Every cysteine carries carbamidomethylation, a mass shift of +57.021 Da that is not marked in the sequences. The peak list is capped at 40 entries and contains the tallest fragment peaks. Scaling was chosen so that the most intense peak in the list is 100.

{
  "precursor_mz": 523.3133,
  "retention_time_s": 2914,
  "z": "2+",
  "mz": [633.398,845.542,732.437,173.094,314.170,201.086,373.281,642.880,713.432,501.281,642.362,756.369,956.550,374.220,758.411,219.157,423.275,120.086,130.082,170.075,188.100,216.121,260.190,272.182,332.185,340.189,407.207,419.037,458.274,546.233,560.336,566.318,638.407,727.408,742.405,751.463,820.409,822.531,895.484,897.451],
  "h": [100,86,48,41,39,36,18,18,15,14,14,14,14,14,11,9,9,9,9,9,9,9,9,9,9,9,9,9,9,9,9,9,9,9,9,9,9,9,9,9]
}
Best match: AELVPYLLK
Conf.: confident, 98%
PTMs: none | Monoisotopic mass: 1044.6219 Da | Bond coverage: 5 of 8 | Stretches of unproven order: A1-E2, P5-Y6, L8-K9
Fragment ions: 633.398 y5 | 845.542 y7 | 732.437 y6 | 173.094 a2 | 314.170 b3 | 201.086 b2 | 373.281 y3 | 956.550 y8-H2O | 423.275 y7^2 | 130.082 y1-NH3 | 260.190 y2

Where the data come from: Digestion: trypsin.